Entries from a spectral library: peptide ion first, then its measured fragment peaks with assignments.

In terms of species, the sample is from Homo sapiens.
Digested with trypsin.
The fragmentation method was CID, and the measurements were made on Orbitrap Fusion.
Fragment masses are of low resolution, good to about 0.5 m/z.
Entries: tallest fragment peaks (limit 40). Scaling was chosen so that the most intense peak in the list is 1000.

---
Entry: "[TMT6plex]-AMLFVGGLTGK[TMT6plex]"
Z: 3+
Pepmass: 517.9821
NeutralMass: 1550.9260
mzs: [230.12, 247.16, 374.78, 376.25, 432.40, 433.29, 434.16, 459.39, 473.42, 484.23, 489.27, 500.35, 501.33, 505.15, 508.71, 509.81, 510.54, 512.06, 512.95, 523.54, 530.83, 532.20, 533.38, 534.31, 535.25, 546.41, 551.39, 555.14, 559.45, 560.44, 561.41, 579.91, 588.63, 589.36, 692.40, 725.79, 791.47, 848.45, 905.54, 906.55]
intensities: [45, 40, 13, 52, 15, 149, 16, 61, 25, 25, 18, 57, 16, 14, 22, 269, 78, 1000, 23, 30, 13, 14, 30, 191, 24, 16, 16, 14, 33, 759, 16, 100, 36, 21, 18, 26, 23, 17, 53, 17]
ann: [null, null, null, "y1", null, "y2", "y2 M+1", null, null, null, null, null, null, null, null, "b8(2+)", null, "parent-18(3+)", null, null, null, null, null, "y3", "y3 M+1", null, null, null, null, "b9(2+)", null, "b10-18(2+)", null, null, "b4", null, "b5", "b6", "b7", "b7 M+1"]
Confidence in the match: near certain

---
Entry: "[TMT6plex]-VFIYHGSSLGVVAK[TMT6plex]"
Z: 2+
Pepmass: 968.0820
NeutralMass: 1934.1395
mzs: [476.34, 546.29, 589.51, 702.46, 752.48, 815.61, 846.67, 885.91, 890.63, 902.63, 924.13, 935.96, 946.64, 952.26, 956.70, 959.06, 977.63, 1007.17, 1045.84, 1046.67, 1051.17, 1052.15, 1066.58, 1090.01, 1108.58, 1126.73, 1146.89, 1158.72, 1183.77, 1184.85, 1198.41, 1215.49, 1306.32, 1319.51, 1346.91, 1373.32, 1374.52, 1389.93, 1459.86, 1489.05]
intensities: [227, 696, 582, 450, 662, 232, 342, 856, 1000, 322, 280, 410, 451, 254, 667, 843, 429, 727, 267, 925, 331, 332, 770, 413, 346, 268, 312, 274, 661, 255, 353, 411, 244, 305, 825, 375, 508, 543, 434, 286]
ann: ["b2", "y3", "b3", "y5", "b4", "y6", null, null, null, "y7", null, null, "b6", null, null, "parent-18(2+)", null, null, null, "y9", null, null, null, null, null, null, null, null, "y10", "y10 M+1", null, null, null, null, "y11", null, null, "b11", "y12", "b12"]
Confidence in the match: near certain

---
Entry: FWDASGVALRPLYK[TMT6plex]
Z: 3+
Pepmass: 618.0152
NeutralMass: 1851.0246
mzs: [306.02, 334.14, 376.24, 449.29, 453.36, 509.88, 539.37, 545.45, 552.25, 563.65, 567.72, 584.74, 585.79, 587.93, 595.18, 596.72, 606.21, 607.11, 609.23, 610.00, 610.85, 612.04, 612.86, 623.46, 640.86, 657.29, 667.01, 702.68, 733.67, 738.61, 749.47, 750.59, 760.10, 760.99, 772.48, 818.54, 833.45, 892.52, 946.64, 1080.69]
intensities: [77, 157, 105, 91, 116, 193, 67, 242, 265, 100, 242, 56, 248, 75, 136, 64, 103, 77, 437, 65, 86, 242, 61, 340, 99, 79, 376, 202, 77, 78, 210, 76, 1000, 83, 70, 64, 69, 130, 56, 74]
ann: ["a2", "b2", "y1", "b3", "y5(2+)", "y6(2+)", "y2", "y7(2+)", "b10(2+)", null, null, null, null, null, "y8(2+)", null, null, null, null, null, null, "parent-18(3+)", null, "y9(2+)", null, "b12(2+)", "y10(2+)", "y11(2+)", null, null, "y4", "y4 M+1", "y12(2+)", null, null, null, null, null, null, null]
Confidence in the match: near certain

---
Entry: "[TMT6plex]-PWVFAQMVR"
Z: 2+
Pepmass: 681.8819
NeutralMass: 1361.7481
mzs: [230.08, 376.30, 388.07, 415.68, 456.98, 485.24, 513.27, 545.00, 563.06, 584.39, 604.43, 612.41, 627.54, 650.97, 660.86, 669.47, 673.08, 712.60, 732.76, 736.60, 751.39, 754.92, 759.52, 786.58, 830.48, 850.52, 906.68, 958.56, 987.71, 1019.72, 1036.64, 1089.63, 1133.68, 1134.62, 1188.74, 1205.72, 1206.78, 1207.75, 1208.72, 1209.72]
intensities: [297, 172, 79, 182, 77, 176, 289, 79, 77, 112, 204, 553, 117, 86, 179, 227, 417, 107, 82, 99, 484, 106, 329, 193, 205, 373, 101, 547, 199, 99, 271, 471, 1000, 150, 448, 647, 509, 462, 891, 107]
ann: [null, "y6(2+)", null, null, null, "a2", "b2", null, null, "a3", "y5", "b3", null, null, null, null, "parent-18(2+)", null, null, null, "y6", null, "b4", null, "b5", "y7", null, "b6", null, null, "y8", "b7", null, null, "b8", null, null, null, null, null]
Confidence in the match: near certain